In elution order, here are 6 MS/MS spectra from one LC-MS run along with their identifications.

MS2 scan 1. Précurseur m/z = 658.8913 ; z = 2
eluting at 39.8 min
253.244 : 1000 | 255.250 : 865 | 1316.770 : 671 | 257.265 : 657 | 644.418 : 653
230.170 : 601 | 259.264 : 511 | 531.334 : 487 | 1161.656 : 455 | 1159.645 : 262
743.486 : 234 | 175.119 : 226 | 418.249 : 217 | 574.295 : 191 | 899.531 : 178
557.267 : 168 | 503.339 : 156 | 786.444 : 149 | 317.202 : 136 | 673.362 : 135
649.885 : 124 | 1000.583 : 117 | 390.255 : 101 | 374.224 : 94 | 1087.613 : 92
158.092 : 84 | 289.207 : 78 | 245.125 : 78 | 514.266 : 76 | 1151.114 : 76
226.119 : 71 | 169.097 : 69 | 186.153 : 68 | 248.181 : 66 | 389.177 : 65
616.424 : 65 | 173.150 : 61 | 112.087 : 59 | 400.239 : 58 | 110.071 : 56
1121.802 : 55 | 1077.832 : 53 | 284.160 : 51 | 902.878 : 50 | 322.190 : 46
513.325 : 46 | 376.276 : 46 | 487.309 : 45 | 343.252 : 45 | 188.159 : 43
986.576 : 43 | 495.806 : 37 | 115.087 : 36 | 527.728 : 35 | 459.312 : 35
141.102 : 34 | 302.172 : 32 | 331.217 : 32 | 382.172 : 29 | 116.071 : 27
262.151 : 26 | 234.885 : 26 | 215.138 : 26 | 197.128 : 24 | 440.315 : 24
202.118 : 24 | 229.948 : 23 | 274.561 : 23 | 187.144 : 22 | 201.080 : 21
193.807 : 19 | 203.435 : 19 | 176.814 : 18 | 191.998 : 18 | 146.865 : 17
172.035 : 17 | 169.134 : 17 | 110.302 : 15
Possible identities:
1. (+229.16)-STIIVPAGSSR (0.99)
Mods: a TMT 6/10/11-plex tag on the N-terminus
Monoisotopic mass: 1315.7663 Da
Share of listed intensity explained: 48%
Fragment assignments:
112.087: imm. R-NH3
158.092: y1-NH3
175.119: y1
226.119: int PAG
230.170: cleaved tag
245.125: y2-NH3
262.151: y2
289.207: a1
317.202: b1
389.177: y4-NH3
390.255: a2
400.239: b2-H2O
418.249: b2
503.339: a3
513.325: b3-H2O
531.334: b3
557.267: y6-NH3
574.295: y6
616.424: a4
644.418: b4
649.885: precursor-H2O^2
673.362: y7
743.486: b5
786.444: y8
899.531: y9
1000.583: y10
1316.770: precursor

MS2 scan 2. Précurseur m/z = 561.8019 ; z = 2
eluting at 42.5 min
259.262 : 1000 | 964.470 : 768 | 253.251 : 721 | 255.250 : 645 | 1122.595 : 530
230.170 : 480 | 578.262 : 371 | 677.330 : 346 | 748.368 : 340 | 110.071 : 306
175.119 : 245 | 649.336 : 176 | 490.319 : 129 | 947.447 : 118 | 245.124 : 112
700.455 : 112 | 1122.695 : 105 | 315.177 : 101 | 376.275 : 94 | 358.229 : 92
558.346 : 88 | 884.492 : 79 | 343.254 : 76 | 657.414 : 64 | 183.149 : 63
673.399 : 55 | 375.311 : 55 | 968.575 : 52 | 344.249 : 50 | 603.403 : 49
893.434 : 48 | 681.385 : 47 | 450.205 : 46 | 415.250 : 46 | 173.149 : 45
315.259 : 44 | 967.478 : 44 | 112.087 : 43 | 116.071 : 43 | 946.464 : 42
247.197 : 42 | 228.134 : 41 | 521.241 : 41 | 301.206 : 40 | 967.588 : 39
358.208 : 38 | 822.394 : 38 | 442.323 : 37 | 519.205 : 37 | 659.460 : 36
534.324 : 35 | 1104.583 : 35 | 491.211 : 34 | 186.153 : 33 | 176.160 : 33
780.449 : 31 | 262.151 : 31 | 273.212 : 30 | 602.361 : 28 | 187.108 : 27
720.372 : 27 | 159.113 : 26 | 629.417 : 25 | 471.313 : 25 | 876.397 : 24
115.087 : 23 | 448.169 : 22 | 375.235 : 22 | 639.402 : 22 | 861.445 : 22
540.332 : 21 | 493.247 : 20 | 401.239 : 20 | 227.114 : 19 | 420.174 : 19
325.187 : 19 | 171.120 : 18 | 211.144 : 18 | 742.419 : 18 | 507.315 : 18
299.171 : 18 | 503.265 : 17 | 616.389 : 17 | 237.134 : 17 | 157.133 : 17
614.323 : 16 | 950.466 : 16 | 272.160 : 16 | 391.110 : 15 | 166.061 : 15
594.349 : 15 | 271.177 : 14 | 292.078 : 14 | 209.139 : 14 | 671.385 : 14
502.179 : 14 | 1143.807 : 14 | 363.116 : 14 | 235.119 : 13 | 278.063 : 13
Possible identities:
1. [+229.1629]-AC[+45.9877]AGVASLR (0.85)
2. [+229.1629]-AC[+45.9877]AGVALSR (0.05)
Fragment assignments under the best match:
112.087: imm. R-NH3
175.119: y1
230.170: cleaved tag
271.177: y2-NH3
273.212: a1
301.206: b1
358.208: y3-NH3
375.235: y3
450.205: b2
493.247: a3
521.241: b3
578.262: b4
602.361: y6
649.336: a5
673.399: y7
677.330: b5
720.372: a6
748.368: b6
822.394: y8
1122.595: precursor

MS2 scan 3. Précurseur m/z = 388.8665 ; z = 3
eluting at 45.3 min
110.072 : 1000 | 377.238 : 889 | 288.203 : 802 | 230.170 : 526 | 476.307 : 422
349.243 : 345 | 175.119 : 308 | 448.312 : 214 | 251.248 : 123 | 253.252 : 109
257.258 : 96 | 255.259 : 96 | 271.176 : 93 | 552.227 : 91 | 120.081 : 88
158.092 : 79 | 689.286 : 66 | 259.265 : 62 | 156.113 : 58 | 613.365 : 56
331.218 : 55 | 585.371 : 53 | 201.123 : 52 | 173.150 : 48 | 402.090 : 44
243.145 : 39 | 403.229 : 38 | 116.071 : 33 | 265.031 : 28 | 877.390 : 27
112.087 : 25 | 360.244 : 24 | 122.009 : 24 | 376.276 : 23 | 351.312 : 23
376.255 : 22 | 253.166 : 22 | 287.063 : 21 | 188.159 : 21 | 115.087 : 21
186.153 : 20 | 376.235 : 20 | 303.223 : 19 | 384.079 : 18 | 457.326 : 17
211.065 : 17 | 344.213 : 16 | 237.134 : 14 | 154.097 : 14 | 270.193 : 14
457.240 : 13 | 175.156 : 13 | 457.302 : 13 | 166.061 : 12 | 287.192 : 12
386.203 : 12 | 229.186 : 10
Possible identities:
1. [+229.1629]-FVHC[+45.9877]DIR (0.90)
Fragment assignments:
110.072: imm. H
112.087: imm. R-NH3
120.081: imm. F
158.092: y1-NH3
175.119: y1
230.170: cleaved tag
237.134: int VH
265.031: int C[+45.9877]D
270.193: y2-H2O
271.176: y2-NH3
287.063: int HC[+45.9877]
288.203: y2
349.243: a1
377.238: b1
386.203: y3-NH3
402.090: int HC[+45.9877]D
403.229: y3
448.312: a2
476.307: b2
552.227: y4
585.371: a3
613.365: b3
689.286: y5
877.390: b5

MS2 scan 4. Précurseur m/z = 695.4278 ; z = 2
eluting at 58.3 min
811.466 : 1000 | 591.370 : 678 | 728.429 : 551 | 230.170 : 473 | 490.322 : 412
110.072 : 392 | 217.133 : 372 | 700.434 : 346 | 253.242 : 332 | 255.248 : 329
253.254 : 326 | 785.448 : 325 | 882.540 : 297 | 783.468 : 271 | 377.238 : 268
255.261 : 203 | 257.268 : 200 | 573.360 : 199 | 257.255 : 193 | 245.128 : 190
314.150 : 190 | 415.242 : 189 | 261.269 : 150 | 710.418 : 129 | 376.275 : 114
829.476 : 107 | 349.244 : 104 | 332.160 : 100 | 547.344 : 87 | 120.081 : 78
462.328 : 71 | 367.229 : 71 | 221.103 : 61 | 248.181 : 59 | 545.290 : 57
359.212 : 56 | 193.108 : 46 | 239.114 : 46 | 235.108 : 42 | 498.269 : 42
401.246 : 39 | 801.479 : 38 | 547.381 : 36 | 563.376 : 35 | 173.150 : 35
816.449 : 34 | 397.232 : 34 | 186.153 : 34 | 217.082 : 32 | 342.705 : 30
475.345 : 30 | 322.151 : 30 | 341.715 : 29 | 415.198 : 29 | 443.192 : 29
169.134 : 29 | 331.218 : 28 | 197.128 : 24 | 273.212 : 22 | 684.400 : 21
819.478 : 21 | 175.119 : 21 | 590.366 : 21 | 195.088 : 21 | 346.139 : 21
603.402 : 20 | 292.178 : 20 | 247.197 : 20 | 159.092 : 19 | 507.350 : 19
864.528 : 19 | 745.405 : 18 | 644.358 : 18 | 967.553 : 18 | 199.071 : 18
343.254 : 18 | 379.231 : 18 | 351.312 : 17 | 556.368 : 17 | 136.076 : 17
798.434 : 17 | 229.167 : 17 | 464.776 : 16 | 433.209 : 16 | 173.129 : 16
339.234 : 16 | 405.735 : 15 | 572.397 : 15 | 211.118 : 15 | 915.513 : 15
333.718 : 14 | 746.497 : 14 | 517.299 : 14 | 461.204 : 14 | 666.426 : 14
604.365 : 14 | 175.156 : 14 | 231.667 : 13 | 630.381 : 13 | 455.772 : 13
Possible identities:
1. (+229.16)-EWVTAVVK(+229.16) (0.90)
Mods: a TMT 6/10/11-plex tag on the N-terminus and a TMT 6/10/11-plex tag on K8
Monoisotopic mass: 1388.8433 Da
Share of listed intensity explained: 9%
Fragment assignments:
159.092: imm. W
230.170: cleaved tag
331.218: a1
359.212: b1
376.275: y1
475.345: y2
517.299: a2
545.290: b2
644.358: b3
745.405: b4
746.497: y5
798.434: b5-H2O
816.449: b5
915.513: b6

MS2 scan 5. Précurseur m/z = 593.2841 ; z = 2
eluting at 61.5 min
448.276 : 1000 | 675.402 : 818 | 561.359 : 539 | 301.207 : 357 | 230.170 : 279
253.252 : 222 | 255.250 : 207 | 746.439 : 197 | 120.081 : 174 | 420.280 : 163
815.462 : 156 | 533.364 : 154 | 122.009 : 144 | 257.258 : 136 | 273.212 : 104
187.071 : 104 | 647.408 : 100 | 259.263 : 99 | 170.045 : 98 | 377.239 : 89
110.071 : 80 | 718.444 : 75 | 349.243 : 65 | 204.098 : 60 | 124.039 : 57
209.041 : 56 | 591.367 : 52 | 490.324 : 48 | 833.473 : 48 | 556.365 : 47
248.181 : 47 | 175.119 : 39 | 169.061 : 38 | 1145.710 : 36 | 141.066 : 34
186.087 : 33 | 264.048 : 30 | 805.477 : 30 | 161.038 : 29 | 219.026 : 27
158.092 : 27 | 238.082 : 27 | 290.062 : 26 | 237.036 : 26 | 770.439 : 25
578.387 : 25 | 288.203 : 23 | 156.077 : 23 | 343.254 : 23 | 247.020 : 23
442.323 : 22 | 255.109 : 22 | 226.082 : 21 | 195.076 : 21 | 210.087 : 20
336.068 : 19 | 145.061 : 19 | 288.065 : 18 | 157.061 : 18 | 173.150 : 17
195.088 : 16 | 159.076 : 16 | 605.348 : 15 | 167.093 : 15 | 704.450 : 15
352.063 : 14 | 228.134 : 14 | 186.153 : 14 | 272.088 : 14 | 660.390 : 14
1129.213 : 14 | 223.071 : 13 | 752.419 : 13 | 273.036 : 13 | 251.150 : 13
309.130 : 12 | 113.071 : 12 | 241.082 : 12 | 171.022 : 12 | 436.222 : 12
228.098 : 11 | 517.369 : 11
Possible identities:
1. [+229.1629]-AFINASC[+45.9877]NA (0.90)
Fragment assignments:
120.081: imm. F
141.066: int AS-H2O
159.076: int AS
186.087: y2-H2O
187.071: y2-NH3
204.098: y2
209.041: int SC[+45.9877]-CO
219.026: int SC[+45.9877]-H2O
228.134: int IN
230.170: cleaved tag
237.036: int SC[+45.9877]
264.048: int C[+45.9877]N
273.212: a1
301.207: b1
336.068: y3-NH3
420.280: a2
448.276: b2
533.364: a3
561.359: b3
647.408: a4
675.402: b4
718.444: a5
746.439: b5
805.477: a6
815.462: b6-H2O
833.473: b6

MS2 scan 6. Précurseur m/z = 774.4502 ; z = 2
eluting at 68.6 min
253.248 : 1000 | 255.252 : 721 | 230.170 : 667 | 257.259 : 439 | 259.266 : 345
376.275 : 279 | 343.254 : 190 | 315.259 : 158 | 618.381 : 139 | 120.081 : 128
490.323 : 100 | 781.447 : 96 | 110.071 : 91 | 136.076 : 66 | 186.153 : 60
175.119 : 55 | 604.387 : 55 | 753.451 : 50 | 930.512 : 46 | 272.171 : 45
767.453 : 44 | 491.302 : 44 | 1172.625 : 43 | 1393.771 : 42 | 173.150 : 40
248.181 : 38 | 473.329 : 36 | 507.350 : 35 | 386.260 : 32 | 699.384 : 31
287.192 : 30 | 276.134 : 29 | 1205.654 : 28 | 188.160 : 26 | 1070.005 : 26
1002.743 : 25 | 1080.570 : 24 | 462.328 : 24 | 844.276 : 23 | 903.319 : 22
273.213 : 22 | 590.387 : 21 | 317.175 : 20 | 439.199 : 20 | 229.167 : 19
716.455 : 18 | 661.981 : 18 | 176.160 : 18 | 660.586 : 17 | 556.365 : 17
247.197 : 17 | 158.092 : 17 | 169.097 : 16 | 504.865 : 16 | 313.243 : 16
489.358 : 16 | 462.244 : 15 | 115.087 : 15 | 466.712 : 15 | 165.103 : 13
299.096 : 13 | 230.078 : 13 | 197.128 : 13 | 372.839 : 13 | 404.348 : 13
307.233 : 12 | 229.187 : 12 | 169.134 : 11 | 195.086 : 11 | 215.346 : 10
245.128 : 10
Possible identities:
1. (+229.16)-LFQYYLDK(+229.16) (0.99)
Mods: a TMT 6/10/11-plex tag on the N-terminus and a TMT 6/10/11-plex tag on K8
Monoisotopic mass: 1546.8801 Da
Share of listed intensity explained: 37%
Fragment assignments:
120.081: imm. F
136.076: imm. Y
230.170: cleaved tag
315.259: a1
343.254: b1
376.275: y1
439.199: int FQY
462.328: a2
490.323: b2
491.302: y2
590.387: a3
604.387: y3
618.381: b3
753.451: a4
767.453: y4
781.447: b4
930.512: y5
1172.625: b7

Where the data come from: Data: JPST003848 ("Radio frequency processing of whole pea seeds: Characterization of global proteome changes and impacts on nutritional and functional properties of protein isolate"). Sampled organism(s): Lathyrus oleraceus subsp. oleraceus. Conditions of this sample: material: seed protein isolate. The proteins were cleaved with trypsin. The mass spectrometer used for acquisition was Q Exactive.